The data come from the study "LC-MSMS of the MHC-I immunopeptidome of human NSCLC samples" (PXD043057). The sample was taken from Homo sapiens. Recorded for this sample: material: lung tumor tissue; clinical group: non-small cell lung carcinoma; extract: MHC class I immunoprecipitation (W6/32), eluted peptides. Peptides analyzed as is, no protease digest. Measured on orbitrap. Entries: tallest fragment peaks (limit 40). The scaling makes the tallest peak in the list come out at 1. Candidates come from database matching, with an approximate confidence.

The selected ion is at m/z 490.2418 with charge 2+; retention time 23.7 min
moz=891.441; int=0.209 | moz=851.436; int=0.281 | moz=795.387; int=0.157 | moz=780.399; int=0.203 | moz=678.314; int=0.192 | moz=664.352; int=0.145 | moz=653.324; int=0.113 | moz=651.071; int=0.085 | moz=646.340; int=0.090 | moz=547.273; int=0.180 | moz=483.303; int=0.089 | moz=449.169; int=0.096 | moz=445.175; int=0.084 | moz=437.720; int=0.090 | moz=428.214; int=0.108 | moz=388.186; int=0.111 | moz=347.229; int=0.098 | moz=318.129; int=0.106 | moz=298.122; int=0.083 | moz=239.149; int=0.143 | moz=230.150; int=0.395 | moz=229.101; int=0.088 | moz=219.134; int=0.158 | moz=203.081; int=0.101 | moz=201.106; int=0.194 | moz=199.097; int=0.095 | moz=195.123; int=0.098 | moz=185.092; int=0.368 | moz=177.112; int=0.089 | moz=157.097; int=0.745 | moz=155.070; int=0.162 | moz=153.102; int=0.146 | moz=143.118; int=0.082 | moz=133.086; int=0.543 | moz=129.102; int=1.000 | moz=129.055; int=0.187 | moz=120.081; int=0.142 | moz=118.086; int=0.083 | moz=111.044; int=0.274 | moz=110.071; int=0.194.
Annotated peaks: 118.086 is y1, 219.134 is y2, 347.229 is y3, 664.352 is y6, 795.387 is y7, 185.092 is b2, 646.340 is y6-H2O, 437.720 is y8-H2O^2, 298.122 is b3-H2O, 157.097 is a2, 318.129 is int. TDT, 445.175 is int. PMTD, 449.169 is int. MTDT
Plausible peptides:
  SPMTDTKTV	99%
Mods: none; Molecular formula: C40H70N10O16S; Error: -0.2 ppm; Share of listed intensity explained: 29%; Backbone bonds with an ion: 5 of 8; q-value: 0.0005; Precursor neutral mass: 978.469 Da